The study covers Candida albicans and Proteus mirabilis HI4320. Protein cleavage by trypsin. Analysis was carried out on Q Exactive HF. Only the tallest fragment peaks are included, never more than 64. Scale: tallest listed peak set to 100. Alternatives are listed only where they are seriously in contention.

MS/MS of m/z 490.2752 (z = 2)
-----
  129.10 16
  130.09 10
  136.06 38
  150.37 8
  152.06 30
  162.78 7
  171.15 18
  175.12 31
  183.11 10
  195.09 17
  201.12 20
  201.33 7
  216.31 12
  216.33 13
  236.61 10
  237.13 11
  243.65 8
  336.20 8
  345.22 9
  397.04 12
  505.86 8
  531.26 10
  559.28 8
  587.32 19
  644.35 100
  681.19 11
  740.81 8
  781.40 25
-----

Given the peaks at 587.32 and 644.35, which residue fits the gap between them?
The separation is 57.03, consistent with glycine (G) at residue mass 57.02.

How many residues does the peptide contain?
It contains 9 residues.

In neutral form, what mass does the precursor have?
978.536 Da, obtained as 2 × (m/z − 1.00728).

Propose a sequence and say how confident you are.
VVHGNQLGR
ID confidence: 0.99

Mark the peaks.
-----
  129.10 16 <unassigned>
  130.09 10 <unassigned>
  136.06 38 <unassigned>
  150.37 8 <unassigned>
  152.06 30 <unassigned>
  162.78 7 <unassigned>
  171.15 18 <a2+>
  175.12 31 <y1+>
  183.11 10 <unassigned>
  195.09 17 <int(HG)>
  201.12 20 <unassigned>
  201.33 7 <unassigned>
  216.31 12 <unassigned>
  216.33 13 <unassigned>
  236.61 10 <unassigned>
  237.13 11 <int(VH)>
  243.65 8 <unassigned>
  336.20 8 <b3+>
  345.22 9 <y3+>
  397.04 12 <unassigned>
  505.86 8 <unassigned>
  531.26 10 <unassigned>
  559.28 8 <unassigned>
  587.32 19 <y5+>
  644.35 100 <y6+>
  681.19 11 <unassigned>
  740.81 8 <unassigned>
  781.40 25 <y7+>
-----